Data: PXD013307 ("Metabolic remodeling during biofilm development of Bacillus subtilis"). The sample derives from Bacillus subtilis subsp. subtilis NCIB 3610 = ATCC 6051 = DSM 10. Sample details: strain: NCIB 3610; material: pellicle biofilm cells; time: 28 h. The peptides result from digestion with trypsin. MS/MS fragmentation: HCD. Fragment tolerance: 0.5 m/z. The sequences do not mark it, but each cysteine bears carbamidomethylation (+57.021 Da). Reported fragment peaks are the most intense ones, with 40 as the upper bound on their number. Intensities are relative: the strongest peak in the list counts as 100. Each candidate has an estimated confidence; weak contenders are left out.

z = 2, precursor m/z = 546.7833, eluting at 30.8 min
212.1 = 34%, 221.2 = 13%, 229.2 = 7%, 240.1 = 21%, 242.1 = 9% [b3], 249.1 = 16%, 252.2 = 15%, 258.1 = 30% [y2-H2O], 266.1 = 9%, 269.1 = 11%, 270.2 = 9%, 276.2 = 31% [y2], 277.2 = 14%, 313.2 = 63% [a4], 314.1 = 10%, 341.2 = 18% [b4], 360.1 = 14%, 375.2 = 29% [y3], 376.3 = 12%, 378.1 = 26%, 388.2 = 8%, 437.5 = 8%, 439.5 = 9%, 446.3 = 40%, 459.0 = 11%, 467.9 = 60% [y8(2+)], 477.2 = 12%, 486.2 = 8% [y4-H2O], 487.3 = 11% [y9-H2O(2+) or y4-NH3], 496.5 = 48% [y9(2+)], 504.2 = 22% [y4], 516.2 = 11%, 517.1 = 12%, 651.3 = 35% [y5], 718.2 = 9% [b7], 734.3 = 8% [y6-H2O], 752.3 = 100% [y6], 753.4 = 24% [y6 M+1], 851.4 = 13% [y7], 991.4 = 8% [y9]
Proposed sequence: TGT(-h2o)VTFEVEK [likely]; alternatively T(-h2o)GTVTFEVEK [long shot]
Protein match: Large ribosomal subunit protein uL1 (rplA, Q06797)
Position in protein: 142-151
Taxon: Bacillus subtilis